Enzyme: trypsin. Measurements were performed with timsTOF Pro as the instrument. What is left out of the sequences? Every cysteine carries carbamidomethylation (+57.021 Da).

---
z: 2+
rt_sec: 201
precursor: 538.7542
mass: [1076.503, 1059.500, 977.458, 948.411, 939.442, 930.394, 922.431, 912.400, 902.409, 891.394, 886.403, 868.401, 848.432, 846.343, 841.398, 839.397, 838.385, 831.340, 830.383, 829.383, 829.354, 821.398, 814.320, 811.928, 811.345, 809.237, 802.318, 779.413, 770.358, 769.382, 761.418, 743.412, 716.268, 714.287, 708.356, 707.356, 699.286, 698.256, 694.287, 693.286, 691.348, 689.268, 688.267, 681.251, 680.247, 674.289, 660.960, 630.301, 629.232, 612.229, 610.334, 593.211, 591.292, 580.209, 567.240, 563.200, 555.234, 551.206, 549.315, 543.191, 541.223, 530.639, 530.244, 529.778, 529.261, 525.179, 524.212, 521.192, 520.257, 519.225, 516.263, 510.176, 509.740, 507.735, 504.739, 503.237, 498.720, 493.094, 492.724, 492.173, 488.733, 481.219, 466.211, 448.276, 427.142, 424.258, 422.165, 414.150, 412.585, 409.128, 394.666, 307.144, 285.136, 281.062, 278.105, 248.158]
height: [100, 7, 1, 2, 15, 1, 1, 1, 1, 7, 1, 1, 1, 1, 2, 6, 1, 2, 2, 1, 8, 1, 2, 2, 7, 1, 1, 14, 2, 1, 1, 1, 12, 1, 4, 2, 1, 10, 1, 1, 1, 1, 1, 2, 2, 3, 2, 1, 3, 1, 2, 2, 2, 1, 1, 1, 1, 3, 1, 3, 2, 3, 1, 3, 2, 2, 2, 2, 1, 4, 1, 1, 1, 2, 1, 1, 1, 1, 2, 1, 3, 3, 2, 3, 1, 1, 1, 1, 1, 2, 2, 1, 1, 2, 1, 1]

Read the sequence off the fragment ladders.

The precursor is at m/z 538.7542, its charge is 2+, and its neutral mass is 1075.494 Da.

y series from the C-terminal end, starting value H2O + H+ (19.018):
y2 248.158: +229.140 = tentatively K + T, order unknown
y4 448.276: +200.118 = tentatively L/I + S, or T + V, order unknown
y5 549.315: +101.039 = T
y7 779.413: +230.098 = tentatively E + T, or M + V, order unknown
y8 939.442: +160.029 = C(+57.02)
Taking the last y ion from MH+ leaves 137.06 = H

From the N-terminus, the b series, with one proton (1.007) as its origin:
b ion 427.142: +426.135 = a stretch that the mass alone does not identify
b ion 629.232: +202.090 = tentatively A + M, or T + T, order unknown
b ion 716.268: +87.036 = S
b ion 829.354: +113.086 = L/I
b ion 930.394: +101.040 = T
Last b ion to whole peptide (MH+, less water): 128.10 = K

b 427.142 plus y 779.413 differs from the neutral mass plus two protons by 129.05 = E
b 427.142 plus y 549.315 differs from the neutral mass plus two protons by 101.05 = T

With a calculated mass of 1075.497 Da, HCETTSITK is the matched peptide. Note that the steps do not separate L from I.

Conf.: 0.99
Annotation:
248.158  y2 +TK
448.276  y4 +SI
549.315  y5 +T
779.413  y7 +ET
939.442  y8 +C
427.142  b3 +HCE
629.232  b5 +TT
716.268  b6 +S
829.354  b7 +I
930.394  b8 +T
922.431  y8-NH3
409.128  b3-H2O
510.176  b4-H2O
698.256  b6-H2O
811.345  b7-H2O
912.400  b8-H2O
688.267  a6
530.244  parent-NH3++
1076.503  parent
492.173  int(CETT)